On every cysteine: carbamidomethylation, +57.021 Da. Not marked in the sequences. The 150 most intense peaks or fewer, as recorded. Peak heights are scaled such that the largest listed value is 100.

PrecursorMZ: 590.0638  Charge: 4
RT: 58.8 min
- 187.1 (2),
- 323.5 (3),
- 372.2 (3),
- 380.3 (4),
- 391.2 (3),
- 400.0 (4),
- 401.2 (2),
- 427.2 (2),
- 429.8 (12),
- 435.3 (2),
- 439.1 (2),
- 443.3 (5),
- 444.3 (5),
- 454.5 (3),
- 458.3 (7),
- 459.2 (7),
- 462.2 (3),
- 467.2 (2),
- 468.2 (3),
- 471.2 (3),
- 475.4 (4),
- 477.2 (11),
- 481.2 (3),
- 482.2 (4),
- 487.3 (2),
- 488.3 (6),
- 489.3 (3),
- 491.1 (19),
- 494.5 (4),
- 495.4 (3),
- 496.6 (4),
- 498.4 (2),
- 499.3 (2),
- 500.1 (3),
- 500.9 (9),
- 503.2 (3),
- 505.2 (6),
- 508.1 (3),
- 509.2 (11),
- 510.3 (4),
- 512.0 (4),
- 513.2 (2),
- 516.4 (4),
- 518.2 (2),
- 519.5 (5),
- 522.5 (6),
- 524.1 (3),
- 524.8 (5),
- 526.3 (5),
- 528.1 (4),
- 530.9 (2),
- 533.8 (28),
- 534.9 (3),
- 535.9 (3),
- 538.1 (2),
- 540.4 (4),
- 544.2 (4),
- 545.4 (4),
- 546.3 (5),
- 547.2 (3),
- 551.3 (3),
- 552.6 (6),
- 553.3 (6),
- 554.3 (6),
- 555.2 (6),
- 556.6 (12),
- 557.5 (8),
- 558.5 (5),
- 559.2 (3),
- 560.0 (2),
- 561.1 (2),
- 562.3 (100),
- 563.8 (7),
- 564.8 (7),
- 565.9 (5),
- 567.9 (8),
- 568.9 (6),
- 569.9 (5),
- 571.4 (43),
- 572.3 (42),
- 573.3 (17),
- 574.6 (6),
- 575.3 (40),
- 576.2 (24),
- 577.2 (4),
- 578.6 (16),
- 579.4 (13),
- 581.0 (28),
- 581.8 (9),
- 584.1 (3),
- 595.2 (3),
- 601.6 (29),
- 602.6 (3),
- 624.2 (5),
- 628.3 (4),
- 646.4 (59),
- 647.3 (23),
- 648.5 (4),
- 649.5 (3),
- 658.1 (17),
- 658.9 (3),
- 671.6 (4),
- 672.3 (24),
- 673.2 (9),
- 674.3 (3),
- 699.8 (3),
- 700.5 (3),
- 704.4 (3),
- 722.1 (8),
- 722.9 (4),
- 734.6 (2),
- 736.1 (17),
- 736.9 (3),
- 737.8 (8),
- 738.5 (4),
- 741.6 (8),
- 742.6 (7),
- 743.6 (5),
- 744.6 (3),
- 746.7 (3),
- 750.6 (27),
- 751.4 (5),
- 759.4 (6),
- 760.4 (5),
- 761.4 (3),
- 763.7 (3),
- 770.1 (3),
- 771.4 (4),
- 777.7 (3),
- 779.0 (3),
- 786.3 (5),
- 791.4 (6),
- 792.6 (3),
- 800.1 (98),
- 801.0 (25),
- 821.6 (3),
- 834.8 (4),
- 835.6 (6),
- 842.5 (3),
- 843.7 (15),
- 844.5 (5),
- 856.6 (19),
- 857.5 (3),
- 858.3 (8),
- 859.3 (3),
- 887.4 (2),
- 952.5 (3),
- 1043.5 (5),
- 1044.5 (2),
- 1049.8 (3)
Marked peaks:
ion	m/z
b6 2+	429.8
y4	488.3
b4-H2O or b11 3+	491.1
y13 3+	500.9
b4	509.2
b4 M+1	510.3
b12 3+	533.8
b13 3+	571.4
y5	575.3
y10 2+	601.6
y6	646.4
y6 M+1	647.3
y11 2+	658.1
b5	672.3
b5 M+1	673.2
y12 2+	722.1
b11 2+	736.1
b18 3+	737.8
y13-H2O 2+ or y7-H2O	741.6
y13 2+	750.6
y7	759.4
b12 2+	800.1
y14 2+	843.7
b13 2+	856.6
b6	858.3
b6 M+1	859.3
b8	1043.5
b8 M+1	1044.5
Best hit: HEELYWGQIWKQIASDLIK
P(correct): 0.99
Modifications: none
Calculated monoisotopic mass: 2356.2216 Da
Error: +1.9 ppm
Bond coverage: 12 of 18
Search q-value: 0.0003

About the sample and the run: The sample: run type: standard; material: synthetic tryptic peptide pool. Which instrument and fragmentation? Orbitrap Fusion ETD and CID. MS2 resolution: low (0.5 m/z tolerance). Sample: chemically synthesised peptides.